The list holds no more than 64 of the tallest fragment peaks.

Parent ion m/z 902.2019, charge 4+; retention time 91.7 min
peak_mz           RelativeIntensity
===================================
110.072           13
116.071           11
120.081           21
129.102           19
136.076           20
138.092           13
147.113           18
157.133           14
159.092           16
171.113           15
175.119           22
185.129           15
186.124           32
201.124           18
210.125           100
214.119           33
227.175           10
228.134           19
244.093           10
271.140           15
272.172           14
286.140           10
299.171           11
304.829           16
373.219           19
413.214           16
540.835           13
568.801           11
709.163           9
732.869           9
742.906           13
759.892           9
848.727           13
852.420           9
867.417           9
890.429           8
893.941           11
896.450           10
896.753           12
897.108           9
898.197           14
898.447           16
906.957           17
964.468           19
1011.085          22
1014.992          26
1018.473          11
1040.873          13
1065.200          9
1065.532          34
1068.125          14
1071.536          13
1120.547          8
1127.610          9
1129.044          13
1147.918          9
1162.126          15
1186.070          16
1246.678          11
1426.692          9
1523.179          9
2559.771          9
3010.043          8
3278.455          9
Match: ALNNPEVEVVAVNDLTDANM[+15.9949]LAHLLQYDSVHGK
Est. probability: 85%
Close rivals: something unlisted (confidence 15%)
Modifications: oxidation on M20; Calculated mass: 3604.7832 Da; Error: -1.3 ppm; Share of listed intensity explained: 33%; Cleavages seen: 11 of 32; Taxon: Bacillus subtilis; Observed mass: 3604.778 Da; Peptide ends: one end was not made by the enzyme
Explained peaks:
110.072 imm H
129.102 y1-H2O
136.076 imm Y
147.113 y1
157.133 a2
185.129 b2
186.124 y2-H2O
299.171 b3
413.214 b4
867.417 b8
898.447 y16-NH3²⁺
906.957 y16²⁺
964.468 y17²⁺
1014.992 y18²⁺
1065.200 y29³⁺
1065.532 y29³⁺ M+1
1071.536 y19²⁺
1129.044 y20²⁺
1186.070 y21²⁺

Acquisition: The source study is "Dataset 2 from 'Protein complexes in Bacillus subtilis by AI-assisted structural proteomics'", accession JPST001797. The sample comes from Bacillus subtilis subsp. subtilis str. 168. For digestion, trypsin was used. Data were collected on Q Exactive HF.